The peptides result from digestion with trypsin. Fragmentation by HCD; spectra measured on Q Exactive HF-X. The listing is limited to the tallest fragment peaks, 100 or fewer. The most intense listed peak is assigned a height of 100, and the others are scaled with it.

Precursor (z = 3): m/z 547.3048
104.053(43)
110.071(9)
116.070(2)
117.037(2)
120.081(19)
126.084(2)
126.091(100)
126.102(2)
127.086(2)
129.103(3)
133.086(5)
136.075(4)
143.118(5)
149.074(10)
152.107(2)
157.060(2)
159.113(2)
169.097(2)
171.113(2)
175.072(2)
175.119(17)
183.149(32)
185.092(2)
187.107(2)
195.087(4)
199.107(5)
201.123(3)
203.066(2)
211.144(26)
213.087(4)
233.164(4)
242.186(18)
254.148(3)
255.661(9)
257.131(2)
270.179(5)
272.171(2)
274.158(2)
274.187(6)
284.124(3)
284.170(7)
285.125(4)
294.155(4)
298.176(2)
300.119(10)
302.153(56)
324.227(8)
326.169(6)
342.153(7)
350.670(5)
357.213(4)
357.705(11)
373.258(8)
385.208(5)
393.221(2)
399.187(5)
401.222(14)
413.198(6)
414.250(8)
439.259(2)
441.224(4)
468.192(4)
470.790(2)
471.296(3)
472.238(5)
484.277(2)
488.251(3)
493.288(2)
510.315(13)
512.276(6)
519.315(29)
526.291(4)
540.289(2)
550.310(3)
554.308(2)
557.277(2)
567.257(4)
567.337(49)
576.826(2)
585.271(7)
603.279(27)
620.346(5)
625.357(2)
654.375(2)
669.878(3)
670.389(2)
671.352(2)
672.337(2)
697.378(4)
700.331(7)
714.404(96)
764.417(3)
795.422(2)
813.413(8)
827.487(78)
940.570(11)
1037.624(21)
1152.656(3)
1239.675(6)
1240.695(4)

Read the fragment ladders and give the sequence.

The precursor has m/z 547.3048 and charge 3+, which gives a neutral mass of 1638.893 Da.

With water plus a proton (19.018) as the starting point, the y ladder from the C-terminus reads:
y1 175.119: +156.101 = R
y2 274.187: +99.068 = V
y3 373.258: +99.071 = V
y4 510.315: +137.057 = H
y5 567.337: +57.022 = G
y6 714.404: +147.067 = F
y7 827.487: +113.083 = L/I
y8 940.570: +113.083 = L/I
y9 1037.624: +97.054 = P
y10 1152.656: +115.032 = D
y11 1239.675: +87.019 = S
Going from the last y ion to the whole peptide (MH+): 400.22 = a gap (residues unknown)

b series, reading in from the N-terminus, initial value a proton (1.007):
b 302.153: +301.146 = a gap (residues unknown)
b 401.222: +99.069 = V
b 488.251: +87.029 = S
b 603.279: +115.028 = D
b 700.331: +97.052 = P
b 813.413: +113.082 = L/I

Reading, N- to C-terminus: [gap 301.146]VSDPLLFGHVVR (unresolved stretches are given as masses). L = Leu or Ile.

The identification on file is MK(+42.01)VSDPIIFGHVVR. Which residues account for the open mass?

- MK(+42.01): calculated 301.146, observed 301.146
Peptide mass: 1638.892 Da (calculated).

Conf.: 99%
Peak labels:
* 126.091 = Imm-K(ac)-NH3
* 714.404 = y6
* 827.487 = y7
* 302.153 = b2
* 567.337 = y5
* 104.053 = Imm-M
* 183.149 = int PI-CO
* 519.315 = y9++
* 603.279 = b5
* 211.144 = int PI
* 1037.624 = y9
* 120.081 = Imm-F
* 242.186 = int K(+42.01)V-CO
* 175.119 = y1
* 401.222 = b3
* 510.315 = y4
* 357.705 = y6++
* 940.570 = y8
* 300.119 = int SDP
* 255.661 = y4++
* 110.071 = Imm-H
* 813.413 = b7
* 373.258 = y3
* 324.227 = int PII
* 414.250 = y7++
* 700.331 = b6
* 585.271 = b5-H2O
* 284.170 = y5++
* 342.153 = b6-NH3++
* 1239.675 = y11
* 326.169 = int DPI
* 274.187 = y2
* 143.118 = Imm-K(ac)
* 270.179 = int K(+42.01)V
* 620.346 = y11++
* 350.670 = b6++
* 472.238 = int K(+42.01)VSD
* 399.187 = int VSDP
* 285.125 = b2-NH3
* 213.087 = int DP
* 441.224 = int FGHV
* 195.087 = int GH
* 697.378 = y6-NH3
* 294.155 = int GHV
* 357.213 = int K(+42.01)VS
* 550.310 = y5-NH3
* 488.251 = b4
* 471.296 = int PIIF
* 1152.656 = y10
* 669.878 = y12++
* 169.097 = int VS-H2O
* 576.826 = y10++
* 185.092 = int DP-CO
* 159.113 = int VS-CO
* 187.107 = int VS
* 175.072 = int SD-CO
* 203.066 = int SD
* 470.790 = y8++
* 274.158 = a2
* 493.288 = y4-NH3
* 672.337 = a6
* 393.221 = int GHVV